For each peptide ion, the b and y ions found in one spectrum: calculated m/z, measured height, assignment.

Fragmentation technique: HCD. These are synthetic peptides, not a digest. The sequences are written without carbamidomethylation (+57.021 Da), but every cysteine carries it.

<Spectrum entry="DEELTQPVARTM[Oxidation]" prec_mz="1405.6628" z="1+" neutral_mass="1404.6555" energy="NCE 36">
<masses>245.077 374.119 423.202 487.203 494.239 588.251 690.360 716.310 813.362 818.419 912.431 983.468 1032.551 1139.569 1161.593 1240.617 1290.636</masses>
<heights>30 100 9 64 9 57 26 55 13 11 15 15 32 62 17 47 55</heights>
<ann>"b(2)" "b(3)" "y(3)" "b(4)" "y(4)" "b(5)" "y(6)" "b(6)" "b(7)" "y(7)" "b(8)" "b(9)" "y(9)" "b(10)" "y(10)" "b(11)" "y(11)"</ann>
</Spectrum>

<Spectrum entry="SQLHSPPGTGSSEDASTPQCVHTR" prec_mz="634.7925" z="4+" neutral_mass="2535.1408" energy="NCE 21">
<masses>216.098 374.193 413.226 449.222 453.227 466.241 481.738 496.556 499.745 525.254 525.567 543.261 544.574 553.273 568.770 578.257 578.780 629.615 633.291 636.294 650.326 661.966 672.325 690.805 700.815 726.323 744.331 769.840 787.847 804.400 816.358 866.881 895.392 897.436 905.448 962.469 1049.501</masses>
<heights>7 4 4 37 19 4 15 15 11 26 11 30 11 11 11 15 33 11 19 100 4 7 4 15 59 11 56 7 26 11 44 4 7 15 15 7 7</heights>
<ann>"b(2)" "b(7)++" "y(3)" "y(7)++" "b(9)++" "b(4)" "b(10)++" "y(13)+++" "y(8)++" "b(11)++" "y(14)+++" "y(9)++" "y(15)+++" "b(5)" "b(12)++" "y(16)+++" "y(10)++" "y(18)+++" "b(13)++" "y(11)++" "b(6)" "y(19)+++" "y(5)" "b(14)++" "y(12)++" "b(15)++" "y(13)++" "b(16)++" "y(14)++" "b(8)" "y(15)++" "y(16)++" "y(17)++" "y(7)" "b(9)" "b(10)" "b(11)"</ann>
</Spectrum>

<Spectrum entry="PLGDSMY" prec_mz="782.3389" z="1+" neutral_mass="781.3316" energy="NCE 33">
<masses>182.081 211.144 268.166 313.122 383.193 470.225 601.265 685.286</masses>
<heights>6 49 39 19 100 38 13 5</heights>
<ann>"y(1)" "b(2)" "b(3)" "y(2)" "b(4)" "b(5)" "b(6)" "y(6)"</ann>
</Spectrum>

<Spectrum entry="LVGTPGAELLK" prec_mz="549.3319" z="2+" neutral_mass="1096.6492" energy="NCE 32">
<masses>147.113 213.160 260.197 270.181 364.221 371.229 373.281 414.745 502.324 573.361 630.382 727.435 828.483 885.504 984.572</masses>
<heights>4 51 3 13 16 8 7 3 4 2 6 100 5 94 8</heights>
<ann>"y(1)" "b(2)" "y(2)" "b(3)" "y(7)++" "b(4)" "y(3)" "y(8)++" "y(4)" "y(5)" "y(6)" "y(7)" "y(8)" "y(9)" "y(10)"</ann>
</Spectrum>

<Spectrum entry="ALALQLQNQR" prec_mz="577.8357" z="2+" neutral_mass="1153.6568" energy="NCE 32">
<masses>175.119 185.128 256.166 303.178 369.250 393.714 417.220 450.257 485.775 497.308 545.279 610.392 658.363 786.422 899.506 970.543</masses>
<heights>9 96 88 8 10 5 27 6 1 6 52 2 94 100 46 57</heights>
<ann>"y(1)" "b(2)" "b(3)" "y(2)" "b(4)" "y(6)++" "y(3)" "y(7)++" "y(8)++" "b(5)" "y(4)" "b(6)" "y(5)" "y(6)" "y(7)" "y(8)"</ann>
</Spectrum>

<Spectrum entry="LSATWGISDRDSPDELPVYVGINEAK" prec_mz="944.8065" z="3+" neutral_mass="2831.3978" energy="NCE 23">
<masses>545.301 631.341 730.409 815.871 872.413 873.433 893.473 1052.513 1089.594 1137.566 1230.606</masses>
<heights>56 22 22 22 22 22 33 22 100 22 22</heights>
<ann>"y(10)++" "y(6)" "y(7)" "b(15)++" "b(16)++" "y(16)++" "y(8)" "y(19)++" "y(10)" "y(21)++" "y(22)++"</ann>
</Spectrum>

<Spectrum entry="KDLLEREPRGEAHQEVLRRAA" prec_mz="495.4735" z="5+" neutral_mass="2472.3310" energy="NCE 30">
<masses>343.227 442.745 471.778 530.625</masses>
<heights>6 17 6 100</heights>
<ann>"y(6)++" "b(7)++" "y(8)++" "y(14)+++"</ann>
</Spectrum>

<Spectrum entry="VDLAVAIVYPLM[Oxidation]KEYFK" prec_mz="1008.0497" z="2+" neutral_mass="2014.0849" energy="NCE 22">
<masses>294.181 399.224 457.245 498.292 569.329 682.413 759.407 781.482 808.941 844.460 901.002 934.997 944.545 1071.554 1234.618 1333.686 1446.770 1517.807</masses>
<heights>8 28 6 25 34 53 11 43 9 7 34 9 28 79 100 48 20 28</heights>
<ann>"y(2)" "b(4)" "y(3)" "b(5)" "b(6)" "b(7)" "y(12)++" "b(8)" "y(13)++" "y(14)++" "y(15)++" "b(16)++" "b(9)" "y(8)" "y(9)" "y(10)" "y(11)" "y(12)"</ann>
</Spectrum>

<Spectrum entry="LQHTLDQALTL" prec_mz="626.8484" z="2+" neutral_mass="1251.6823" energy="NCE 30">
<masses>132.102 233.150 242.150 346.234 354.687 379.209 418.717 454.235 480.257 510.777 561.301 593.341 708.367 836.426 907.463 1020.547 1121.595</masses>
<heights>17 100 8 4 2 11 13 25 9 3 19 6 11 20 77 30 4</heights>
<ann>"y(1)" "y(2)" "b(2)" "y(3)" "b(6)++" "b(3)" "b(7)++" "b(8)++" "b(4)" "b(9)++" "b(10)++" "b(5)" "b(6)" "b(7)" "b(8)" "b(9)" "b(10)"</ann>
</Spectrum>

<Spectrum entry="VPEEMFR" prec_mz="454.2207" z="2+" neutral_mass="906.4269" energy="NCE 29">
<masses>175.119 197.128 322.187 404.687 453.228 582.270 711.313 808.366</masses>
<heights>3 3 2 100 7 24 41 26</heights>
<ann>"y(1)" "b(2)" "y(2)" "y(6)++" "y(3)" "y(4)" "y(5)" "y(6)"</ann>
</Spectrum>